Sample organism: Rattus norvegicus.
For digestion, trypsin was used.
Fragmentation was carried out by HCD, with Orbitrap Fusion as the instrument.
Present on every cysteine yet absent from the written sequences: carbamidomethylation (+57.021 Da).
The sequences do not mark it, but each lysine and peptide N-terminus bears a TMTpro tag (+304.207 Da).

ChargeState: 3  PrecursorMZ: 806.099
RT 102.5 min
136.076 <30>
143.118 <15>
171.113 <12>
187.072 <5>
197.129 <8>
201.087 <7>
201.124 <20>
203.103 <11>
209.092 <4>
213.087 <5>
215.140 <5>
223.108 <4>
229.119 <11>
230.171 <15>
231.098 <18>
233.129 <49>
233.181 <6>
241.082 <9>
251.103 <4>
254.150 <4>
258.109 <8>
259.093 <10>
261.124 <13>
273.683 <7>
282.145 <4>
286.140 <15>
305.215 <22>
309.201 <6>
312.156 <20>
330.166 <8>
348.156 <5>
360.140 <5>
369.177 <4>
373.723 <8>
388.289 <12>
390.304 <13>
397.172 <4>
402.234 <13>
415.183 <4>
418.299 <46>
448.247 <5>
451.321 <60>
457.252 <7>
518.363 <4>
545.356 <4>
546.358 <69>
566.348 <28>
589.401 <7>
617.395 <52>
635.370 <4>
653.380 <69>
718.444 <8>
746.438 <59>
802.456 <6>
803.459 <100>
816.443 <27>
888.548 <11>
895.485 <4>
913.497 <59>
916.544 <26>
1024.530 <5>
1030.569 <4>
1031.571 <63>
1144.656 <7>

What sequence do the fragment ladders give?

At charge 3+, a precursor m/z of 806.099 gives a neutral mass of 2415.275 Da.

Start at 19.018 (water plus a proton) and follow the y series from the C-terminus:
y1 451.321: +432.303 = K(+304.21)
y2 566.348: +115.027 = D
y3 653.380: +87.032 = S
y4 816.443: +163.063 = Y
y5 913.497: +97.054 = P
Spacing between the final y ion and MH+: 1502.79 = an unassigned stretch

Start at 1.007 (a proton) and follow the b series from the N-terminus:
b1 418.299: +417.292 = L/I with the terminal +304.21
b2 546.358: +128.059 = Q
b3 617.395: +71.037 = A
b4 746.438: +129.043 = E
b5 803.459: +57.021 = G
b6 916.544: +113.085 = L/I
b7 1031.571: +115.027 = D
b8 1144.656: +113.085 = L/I

Joining the ladders at b 1144.656 and y 913.497: 359.14 = an unassigned stretch

Reading, N- to C-terminus: LQAEGLDL[359.14 Da]PYSDK (unresolved stretches are given as masses). Mass does not tell L from I, so L stands for either.

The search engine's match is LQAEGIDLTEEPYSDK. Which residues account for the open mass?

TEE weighs 359.133, for the gap of 359.14.
Peptide mass: 2415.267 Da (calculated).

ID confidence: 0.99
Peaks accounted for: Imm-Y (136.076); internal GI-CO (143.118); internal GI (171.113); internal EG (187.072); internal LT-H2O (197.129); internal AE (201.087); internal ID-CO (201.124); internal TE-CO (203.103); internal TE-H2O (213.087); internal LT (215.140); internal YS-CO (223.108); internal ID (229.119); internal TE (231.098); internal PY-CO (233.129); internal EE-H2O (241.082); internal YS (251.103); internal AEG (258.109); internal EE (259.093); internal PY (261.124); internal GID (286.140); intact tag (305.215); internal DLT-H2O (312.156); internal DLT (330.166); internal PYS (348.156); internal TEE (360.140); a1 (390.304); internal EGID (415.183); b1 (418.299); y5-H2O(2+) (448.247); y1 (451.321); y5(2+) (457.252); a2 (518.363); b2 (546.358); y2 (566.348); a3 (589.401); b3 (617.395); y3-H2O (635.370); y3 (653.380); a4 (718.444); b4 (746.438); b5 (803.459); y4 (816.443); a6 (888.548); y5-H2O (895.485); y5 (913.497); b6 (916.544); y6-H2O (1024.530); b7 (1031.571); b8 (1144.656)